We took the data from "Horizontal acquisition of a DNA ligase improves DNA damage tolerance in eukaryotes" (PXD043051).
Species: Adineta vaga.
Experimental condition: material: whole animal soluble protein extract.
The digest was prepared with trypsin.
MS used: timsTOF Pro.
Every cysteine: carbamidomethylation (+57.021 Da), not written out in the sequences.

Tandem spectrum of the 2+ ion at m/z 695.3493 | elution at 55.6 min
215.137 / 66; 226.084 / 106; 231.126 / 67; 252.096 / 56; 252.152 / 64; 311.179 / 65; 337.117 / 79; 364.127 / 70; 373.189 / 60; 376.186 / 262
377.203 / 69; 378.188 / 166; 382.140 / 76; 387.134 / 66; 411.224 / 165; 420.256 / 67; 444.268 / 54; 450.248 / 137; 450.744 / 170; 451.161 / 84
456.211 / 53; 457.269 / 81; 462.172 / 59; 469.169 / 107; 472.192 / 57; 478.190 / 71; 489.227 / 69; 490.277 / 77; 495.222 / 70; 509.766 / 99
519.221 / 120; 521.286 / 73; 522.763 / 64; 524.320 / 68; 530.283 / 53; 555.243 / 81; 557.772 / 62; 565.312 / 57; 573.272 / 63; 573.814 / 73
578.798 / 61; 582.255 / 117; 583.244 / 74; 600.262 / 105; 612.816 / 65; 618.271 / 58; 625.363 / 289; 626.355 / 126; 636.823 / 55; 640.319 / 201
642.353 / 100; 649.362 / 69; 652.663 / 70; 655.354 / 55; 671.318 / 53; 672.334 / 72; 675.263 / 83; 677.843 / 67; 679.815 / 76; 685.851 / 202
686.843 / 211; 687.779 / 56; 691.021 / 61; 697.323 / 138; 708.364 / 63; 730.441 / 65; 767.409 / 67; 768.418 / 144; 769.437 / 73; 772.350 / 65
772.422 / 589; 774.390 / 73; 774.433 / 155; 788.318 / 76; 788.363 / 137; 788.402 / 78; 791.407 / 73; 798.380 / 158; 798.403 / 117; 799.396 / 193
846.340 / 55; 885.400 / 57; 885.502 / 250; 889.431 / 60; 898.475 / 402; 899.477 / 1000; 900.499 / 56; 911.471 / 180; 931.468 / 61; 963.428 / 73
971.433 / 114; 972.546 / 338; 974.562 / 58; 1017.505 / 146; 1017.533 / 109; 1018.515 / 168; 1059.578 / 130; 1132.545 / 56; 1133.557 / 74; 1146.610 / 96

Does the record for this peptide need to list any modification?
No, none to report.

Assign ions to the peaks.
[(411.224, "y(3) +TYK"), (625.363, "y(5) +TI"), (772.422, "y(6) +F"), (885.502, "y(7) +L"), (972.546, "y(8) +S"), (1059.578, "y(9) +S"), (530.283, "y(9)²⁺"), (1146.610, "y(10) +S"), (573.814, "y(10)²⁺"), (618.271, "b(6)"), (521.286, "y(9)-H2O²⁺"), (226.084, "b(2)-H2O"), (600.262, "b(6)-H2O"), (686.843, "parent-NH3²⁺")]

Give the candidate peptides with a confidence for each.
ENSSSLFTITYK 99%

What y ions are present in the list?
y3, y5, y6, y7, y8, y9 and y10.

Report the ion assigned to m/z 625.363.
The peak at m/z 625.363 is y(5): the last 5 residues (TITYK), charge 1+.

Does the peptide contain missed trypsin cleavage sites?
The peptide contains none.

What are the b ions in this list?
b6.